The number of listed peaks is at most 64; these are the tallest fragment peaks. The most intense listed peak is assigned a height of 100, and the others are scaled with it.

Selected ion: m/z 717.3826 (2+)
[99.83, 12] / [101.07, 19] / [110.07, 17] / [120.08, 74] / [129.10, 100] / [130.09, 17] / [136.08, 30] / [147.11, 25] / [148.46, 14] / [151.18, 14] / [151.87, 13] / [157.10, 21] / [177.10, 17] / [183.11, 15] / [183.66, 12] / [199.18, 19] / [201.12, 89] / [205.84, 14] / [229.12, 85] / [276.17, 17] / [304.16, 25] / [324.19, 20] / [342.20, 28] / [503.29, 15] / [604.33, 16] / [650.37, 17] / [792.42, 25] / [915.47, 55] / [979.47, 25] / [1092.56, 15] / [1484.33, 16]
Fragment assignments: 147.11 -> y1 +K, 503.29 -> y4 +QLD, 604.33 -> y5 +T, 979.47 -> y8 +DM(ox)L, 1092.56 -> y9 +L, 229.12 -> b2 +EV, 342.20 -> b3 +L, 129.10 -> y1-H2O, 130.09 -> y1-NH3, 324.19 -> b3-H2O, 201.12 -> a2, 101.07 -> Q immonium
Peptide: EVLLDM(ox)LTQLDK
Chance of being right: 0.50
Other contenders: EVILDM(ox)LTQLDK, probability 0.50
These differ only by I and L, which have the same mass.
Neutral mass: 1432.751 Da

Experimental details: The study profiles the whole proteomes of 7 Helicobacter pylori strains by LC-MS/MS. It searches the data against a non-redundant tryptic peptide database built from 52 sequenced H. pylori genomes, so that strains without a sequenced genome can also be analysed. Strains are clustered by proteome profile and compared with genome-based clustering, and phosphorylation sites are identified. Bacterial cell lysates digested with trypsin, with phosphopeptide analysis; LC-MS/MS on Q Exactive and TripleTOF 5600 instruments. Experimental condition: organism: Helicobacter pylori. Protease: trypsin.